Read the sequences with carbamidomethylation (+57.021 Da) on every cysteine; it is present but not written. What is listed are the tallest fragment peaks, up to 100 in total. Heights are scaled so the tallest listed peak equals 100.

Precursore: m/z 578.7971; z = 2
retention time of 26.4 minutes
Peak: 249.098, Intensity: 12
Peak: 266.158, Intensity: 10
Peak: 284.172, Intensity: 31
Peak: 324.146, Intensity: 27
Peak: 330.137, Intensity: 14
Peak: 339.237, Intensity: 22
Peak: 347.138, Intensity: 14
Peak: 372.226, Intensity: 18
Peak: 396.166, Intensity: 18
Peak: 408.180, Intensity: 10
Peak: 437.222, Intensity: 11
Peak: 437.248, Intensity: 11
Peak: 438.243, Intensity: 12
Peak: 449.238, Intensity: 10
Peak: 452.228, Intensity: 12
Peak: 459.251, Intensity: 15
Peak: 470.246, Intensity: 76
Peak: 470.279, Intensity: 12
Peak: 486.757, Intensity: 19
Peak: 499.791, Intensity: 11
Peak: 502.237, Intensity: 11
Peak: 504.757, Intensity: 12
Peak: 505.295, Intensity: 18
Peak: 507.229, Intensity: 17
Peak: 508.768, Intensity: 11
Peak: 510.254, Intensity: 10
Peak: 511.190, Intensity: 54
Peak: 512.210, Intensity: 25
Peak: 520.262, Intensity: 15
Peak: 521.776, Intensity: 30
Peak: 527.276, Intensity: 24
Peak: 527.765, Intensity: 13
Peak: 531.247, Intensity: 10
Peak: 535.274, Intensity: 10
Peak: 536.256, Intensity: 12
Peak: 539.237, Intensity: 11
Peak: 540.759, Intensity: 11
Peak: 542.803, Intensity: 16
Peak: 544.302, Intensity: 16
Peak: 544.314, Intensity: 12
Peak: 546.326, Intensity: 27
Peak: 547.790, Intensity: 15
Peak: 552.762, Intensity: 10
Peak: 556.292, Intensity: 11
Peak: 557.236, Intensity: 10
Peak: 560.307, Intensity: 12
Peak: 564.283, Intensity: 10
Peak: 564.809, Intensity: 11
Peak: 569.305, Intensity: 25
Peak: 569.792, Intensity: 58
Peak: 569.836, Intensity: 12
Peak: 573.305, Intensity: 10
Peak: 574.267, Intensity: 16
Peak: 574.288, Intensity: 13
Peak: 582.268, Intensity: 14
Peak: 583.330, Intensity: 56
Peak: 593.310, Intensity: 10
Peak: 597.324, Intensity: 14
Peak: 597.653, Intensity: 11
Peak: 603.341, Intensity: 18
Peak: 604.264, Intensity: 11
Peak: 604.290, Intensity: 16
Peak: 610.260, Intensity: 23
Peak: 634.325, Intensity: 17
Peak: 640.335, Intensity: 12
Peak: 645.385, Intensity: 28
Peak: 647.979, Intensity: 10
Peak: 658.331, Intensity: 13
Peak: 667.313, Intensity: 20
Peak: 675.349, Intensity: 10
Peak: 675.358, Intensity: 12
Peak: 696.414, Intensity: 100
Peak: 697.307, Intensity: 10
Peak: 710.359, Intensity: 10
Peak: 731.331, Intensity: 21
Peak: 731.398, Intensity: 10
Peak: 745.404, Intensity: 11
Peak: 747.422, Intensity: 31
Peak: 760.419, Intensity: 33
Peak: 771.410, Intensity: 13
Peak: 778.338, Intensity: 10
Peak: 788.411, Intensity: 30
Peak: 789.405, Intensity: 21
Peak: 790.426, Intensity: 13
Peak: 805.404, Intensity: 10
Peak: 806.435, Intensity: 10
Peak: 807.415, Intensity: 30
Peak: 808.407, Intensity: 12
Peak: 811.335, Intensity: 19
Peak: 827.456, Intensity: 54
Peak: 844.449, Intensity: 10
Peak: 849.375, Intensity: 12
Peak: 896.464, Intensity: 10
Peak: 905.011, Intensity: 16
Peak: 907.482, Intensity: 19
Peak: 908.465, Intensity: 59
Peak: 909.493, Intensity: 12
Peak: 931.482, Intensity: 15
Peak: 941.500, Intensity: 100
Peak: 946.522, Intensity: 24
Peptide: NTNMLIWHK
Estimated confidence: almost certain
Next best: none found
Formula: C52H81N15O13S | Calculated mass: 1155.5859 Da | Error: -5.4 ppm | Matched intensity: 29% | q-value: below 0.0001 | Measured neutral mass: 1155.580 Da
Peak labels:
mz,ion
696.414,y5+
941.500,y7+
470.246,y3+
569.792,parent-H2O++
583.330,y4+
827.456,y6+
284.172,y2+
521.776,y8++
574.267,b5+
347.138,int. TNM
330.137,b3+
266.158,y2-H2O+
557.236,b5-NH3+

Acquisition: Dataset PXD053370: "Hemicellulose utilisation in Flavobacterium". Species sampled: Flavobacterium sp. F52. Digestion enzyme: trypsin. Run on Orbitrap Fusion.